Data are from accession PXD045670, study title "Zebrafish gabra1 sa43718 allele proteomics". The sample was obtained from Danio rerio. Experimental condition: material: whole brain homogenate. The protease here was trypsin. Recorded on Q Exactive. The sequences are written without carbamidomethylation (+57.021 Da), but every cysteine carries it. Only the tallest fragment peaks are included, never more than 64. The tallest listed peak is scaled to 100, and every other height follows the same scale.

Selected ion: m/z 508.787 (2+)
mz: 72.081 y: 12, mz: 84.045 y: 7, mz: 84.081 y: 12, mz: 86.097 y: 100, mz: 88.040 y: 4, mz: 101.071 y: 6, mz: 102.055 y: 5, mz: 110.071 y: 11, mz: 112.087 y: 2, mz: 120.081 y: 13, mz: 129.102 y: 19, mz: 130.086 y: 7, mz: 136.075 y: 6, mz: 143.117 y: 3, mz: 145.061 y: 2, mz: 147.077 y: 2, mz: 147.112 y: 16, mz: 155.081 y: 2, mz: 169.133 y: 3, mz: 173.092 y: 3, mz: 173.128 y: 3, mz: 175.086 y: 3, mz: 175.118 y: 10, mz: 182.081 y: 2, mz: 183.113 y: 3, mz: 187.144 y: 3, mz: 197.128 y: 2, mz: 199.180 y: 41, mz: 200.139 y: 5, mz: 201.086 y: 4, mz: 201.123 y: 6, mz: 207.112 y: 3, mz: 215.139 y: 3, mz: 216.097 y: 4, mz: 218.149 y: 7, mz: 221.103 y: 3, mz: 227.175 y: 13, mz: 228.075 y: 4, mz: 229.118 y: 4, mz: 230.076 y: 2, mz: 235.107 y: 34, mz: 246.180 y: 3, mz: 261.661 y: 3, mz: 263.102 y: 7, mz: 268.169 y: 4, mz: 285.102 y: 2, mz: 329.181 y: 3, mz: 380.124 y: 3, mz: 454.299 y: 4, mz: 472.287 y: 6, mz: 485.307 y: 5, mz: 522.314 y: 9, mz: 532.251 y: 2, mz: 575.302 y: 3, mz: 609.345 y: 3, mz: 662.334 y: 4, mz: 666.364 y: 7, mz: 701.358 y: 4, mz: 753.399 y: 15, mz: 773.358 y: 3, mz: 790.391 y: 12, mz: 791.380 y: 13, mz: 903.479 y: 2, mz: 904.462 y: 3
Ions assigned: 147.112 (y(1) +K), 218.149 (y(2) +A), 575.302 (y(5) +VEE), 790.391 (y(7) +SQ), 903.479 (y(8) +L), 227.175 (b(2) +LL), 129.102 (y(1)-H2O), 130.086 (y(1)-NH3), 200.139 (y(2)-H2O), 201.123 (y(2)-NH3), 329.181 (y(3)-H2O), 773.358 (y(7)-NH3), 199.180 (a(2)), 173.092 (EA-CO internal), 201.086 (EA internal), 216.097 (SQ internal), 229.118 (VE internal), 72.081 (imm(V)), 84.045 (imm(E-H2O)), 84.081 (imm(K-NH3)), 86.097 (imm(L/I)), 101.071 (imm(Q)), 102.055 (imm(E))
ID: LLSQVEEAK (prob. 0.98)
Modifications: none
Chemical formula: C44H77N11O16
Calculated monoisotopic mass: 1015.5550 Da
Share of listed intensity explained: 57%
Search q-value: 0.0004
Protein: CAP-Gly domain-containing linker protein 1 isoform X1 (clip1a, A0AA54CQ70)
Location: 751-759
Organism: Danio rerio
Measured neutral mass: 1015.559 Da
Further peaks fit a co-eluting peptide: DFSGSPLHR [z=2] - 175.118 (y(1)), 263.102 (b(2)), 522.314 (y(4)), 609.345 (y(5)), 666.364 (y(6)), 753.399 (y(7))